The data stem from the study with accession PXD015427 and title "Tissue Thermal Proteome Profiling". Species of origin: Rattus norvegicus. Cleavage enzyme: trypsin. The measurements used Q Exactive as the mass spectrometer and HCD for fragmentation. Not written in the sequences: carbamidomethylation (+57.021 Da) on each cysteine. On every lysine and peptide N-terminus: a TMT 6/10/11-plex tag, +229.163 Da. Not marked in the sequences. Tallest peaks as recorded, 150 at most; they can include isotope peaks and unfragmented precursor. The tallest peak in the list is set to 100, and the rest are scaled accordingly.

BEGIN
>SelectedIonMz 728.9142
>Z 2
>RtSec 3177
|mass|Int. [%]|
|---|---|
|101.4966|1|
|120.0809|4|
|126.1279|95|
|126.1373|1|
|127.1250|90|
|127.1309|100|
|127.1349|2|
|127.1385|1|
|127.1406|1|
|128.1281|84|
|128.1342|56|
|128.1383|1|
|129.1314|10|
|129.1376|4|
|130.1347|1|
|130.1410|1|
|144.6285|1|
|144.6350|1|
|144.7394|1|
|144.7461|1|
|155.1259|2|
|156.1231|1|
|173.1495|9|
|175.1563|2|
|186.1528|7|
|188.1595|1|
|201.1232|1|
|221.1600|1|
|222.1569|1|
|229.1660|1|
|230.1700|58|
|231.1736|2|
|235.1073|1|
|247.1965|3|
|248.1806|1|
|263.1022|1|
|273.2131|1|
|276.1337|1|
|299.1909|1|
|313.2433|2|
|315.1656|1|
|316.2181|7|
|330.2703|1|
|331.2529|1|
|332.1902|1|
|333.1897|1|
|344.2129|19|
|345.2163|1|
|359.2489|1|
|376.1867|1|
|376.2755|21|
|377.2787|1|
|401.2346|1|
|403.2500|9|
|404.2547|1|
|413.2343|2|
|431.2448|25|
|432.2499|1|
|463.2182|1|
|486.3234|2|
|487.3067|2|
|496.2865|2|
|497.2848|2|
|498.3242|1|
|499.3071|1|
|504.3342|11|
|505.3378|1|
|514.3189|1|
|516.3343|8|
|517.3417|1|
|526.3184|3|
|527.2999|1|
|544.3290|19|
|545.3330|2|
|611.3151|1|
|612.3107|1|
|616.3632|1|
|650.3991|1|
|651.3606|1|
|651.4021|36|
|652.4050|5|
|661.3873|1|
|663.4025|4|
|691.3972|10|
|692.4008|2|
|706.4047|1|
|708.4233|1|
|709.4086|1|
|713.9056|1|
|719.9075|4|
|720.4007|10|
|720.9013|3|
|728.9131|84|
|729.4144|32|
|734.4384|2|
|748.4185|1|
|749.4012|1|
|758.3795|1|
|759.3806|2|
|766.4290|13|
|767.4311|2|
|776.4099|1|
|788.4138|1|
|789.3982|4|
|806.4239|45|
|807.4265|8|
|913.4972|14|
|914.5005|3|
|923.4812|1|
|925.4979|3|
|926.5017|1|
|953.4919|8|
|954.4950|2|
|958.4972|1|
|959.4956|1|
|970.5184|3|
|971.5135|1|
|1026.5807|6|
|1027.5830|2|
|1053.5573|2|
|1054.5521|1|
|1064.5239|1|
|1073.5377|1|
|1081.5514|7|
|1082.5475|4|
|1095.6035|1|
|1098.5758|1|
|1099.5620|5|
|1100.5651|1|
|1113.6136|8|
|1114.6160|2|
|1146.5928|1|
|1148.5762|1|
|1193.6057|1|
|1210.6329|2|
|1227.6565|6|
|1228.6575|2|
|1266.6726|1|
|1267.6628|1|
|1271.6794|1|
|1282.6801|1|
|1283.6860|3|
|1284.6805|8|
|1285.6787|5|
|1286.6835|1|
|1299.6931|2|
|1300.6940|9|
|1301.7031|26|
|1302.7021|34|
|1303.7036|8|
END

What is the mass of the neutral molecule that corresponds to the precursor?
First m/z − 1.00728, then × 2: 1455.814 Da.

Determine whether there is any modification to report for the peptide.
No modifications to list.

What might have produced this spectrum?
NSLFDFQK - 99%

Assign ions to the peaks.
mz,ion
120.0809,immonium F
126.1279,reporter
127.1250,reporter
127.1309,reporter
127.1349,reporter
127.1385,reporter
128.1281,reporter
128.1342,reporter
128.1383,reporter
129.1314,reporter
129.1376,reporter
130.1347,reporter
130.1410,reporter
201.1232,int SL
230.1700,intact tag
231.1736,intact tag+i
235.1073,int FD-CO
263.1022,int FD
276.1337,int FQ
316.2181,a_1
344.2129,b_1
345.2163,b_1+i
359.2489,y_1-NH3
376.1867,int LFD
376.2755,y_1
377.2787,y_1+i
403.2500,a_2
404.2547,a_2+i
413.2343,b_2-H2O
431.2448,b_2
432.2499,b_2+i
463.2182,int SLFD
486.3234,y_2-H2O
487.3067,y_2-NH3
504.3342,y_2
505.3378,y_2+i
516.3343,a_3
517.3417,a_3+i
526.3184,b_3-H2O
527.2999,b_3-NH3
544.3290,b_3
545.3330,b_3+i
651.4021,y_3
652.4050,y_3+i
663.4025,a_4
691.3972,b_4
692.4008,b_4+i
719.9075,prec-H2O²⁺
720.4007,prec-NH3²⁺
720.9013,prec-NH3²⁺+i
728.9131,prec²⁺
729.4144,prec²⁺+i
748.4185,y_4-H2O
749.4012,y_4-NH3
766.4290,y_4
767.4311,y_4+i
788.4138,b_5-H2O
789.3982,b_5-NH3
806.4239,b_5
807.4265,b_5+i
913.4972,y_5
914.5005,y_5+i
925.4979,a_6
926.5017,a_6+i
953.4919,b_6
954.4950,b_6+i
1026.5807,y_6
1027.5830,y_6+i
1053.5573,a_7
1054.5521,a_7+i
1064.5239,b_7-NH3
1081.5514,b_7
1082.5475,b_7+i
1095.6035,y_7-H2O
1113.6136,y_7
1114.6160,y_7+i

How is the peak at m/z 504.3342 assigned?
The m/z 504.3342 peak is y_2, meaning the last 2 residues (QK), charge 1+.